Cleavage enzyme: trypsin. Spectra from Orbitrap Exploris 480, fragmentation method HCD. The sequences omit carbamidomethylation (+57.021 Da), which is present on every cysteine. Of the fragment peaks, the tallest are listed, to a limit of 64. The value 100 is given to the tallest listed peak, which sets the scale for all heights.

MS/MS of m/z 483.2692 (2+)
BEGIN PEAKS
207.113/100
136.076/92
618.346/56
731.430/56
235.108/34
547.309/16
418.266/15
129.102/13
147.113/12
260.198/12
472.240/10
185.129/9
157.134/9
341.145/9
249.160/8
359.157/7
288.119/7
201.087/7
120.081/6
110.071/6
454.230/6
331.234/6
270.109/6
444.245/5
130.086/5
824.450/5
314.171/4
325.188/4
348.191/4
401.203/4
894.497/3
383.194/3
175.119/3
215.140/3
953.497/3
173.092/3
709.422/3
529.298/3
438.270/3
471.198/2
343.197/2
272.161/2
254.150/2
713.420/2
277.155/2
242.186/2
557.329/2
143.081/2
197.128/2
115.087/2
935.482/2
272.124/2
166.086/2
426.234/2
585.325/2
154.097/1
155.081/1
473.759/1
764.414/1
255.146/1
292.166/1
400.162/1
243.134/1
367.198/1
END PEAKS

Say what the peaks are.
y(1)-H2O 129.102 | y(1)-NH3 130.086 | immonium Y 136.076 | y(1) 147.113 | int(LA-CO) 157.134 | int(AE-CO) 173.092 | int(LA) 185.129 | int(AE) 201.087 | a(2) 207.113 | b(2) 235.108 | y(2)-H2O 242.186 | int(YL-CO) 249.160 | int(SAL-H2O) 254.150 | y(2) 260.198 | int(AES-H2O) 270.109 | int(SAL) 272.161 | int(YL) 277.155 | int(AES) 288.119 | int(LAE) 314.171 | y(3) 331.234 | b(3) 348.191 | int(AESA) 359.157 | int(LAES) 401.203 | y(4) 418.266 | y(5)-H2O 529.298 | y(5) 547.309 | y(6) 618.346 | y(7)-H2O 713.420 | y(7) 731.430 | y(8) 894.497

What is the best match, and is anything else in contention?
AYLAESALK
Estimated probability: 99%